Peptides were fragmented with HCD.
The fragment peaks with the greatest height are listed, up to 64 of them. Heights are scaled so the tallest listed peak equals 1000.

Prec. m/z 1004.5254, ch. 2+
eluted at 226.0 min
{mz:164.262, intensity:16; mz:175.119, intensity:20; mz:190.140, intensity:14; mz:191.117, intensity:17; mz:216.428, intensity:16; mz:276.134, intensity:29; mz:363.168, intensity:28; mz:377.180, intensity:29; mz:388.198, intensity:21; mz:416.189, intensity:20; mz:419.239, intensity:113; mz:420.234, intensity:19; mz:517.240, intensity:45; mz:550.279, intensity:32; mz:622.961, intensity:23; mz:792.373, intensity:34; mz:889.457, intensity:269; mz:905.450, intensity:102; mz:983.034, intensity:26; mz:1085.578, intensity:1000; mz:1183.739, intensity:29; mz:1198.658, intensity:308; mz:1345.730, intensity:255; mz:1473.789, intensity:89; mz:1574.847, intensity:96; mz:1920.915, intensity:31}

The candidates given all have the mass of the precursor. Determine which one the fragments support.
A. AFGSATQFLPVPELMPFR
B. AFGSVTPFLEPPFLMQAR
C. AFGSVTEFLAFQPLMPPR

The answer is A, AFGSATQFLPVPELMPFR.

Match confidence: confident
Ions assigned:
  175.119 y1
  191.117 a2
  276.134 b3
  363.168 b4
  377.180 int. TQF
  416.189 b5-18
  419.239 y3
  517.240 b6-18
  550.279 y4
  792.373 b8-18
  889.457 y7
  905.450 b9-18
  1085.578 y9
  1198.658 y10
  1345.730 y11
  1473.789 y12
  1574.847 y13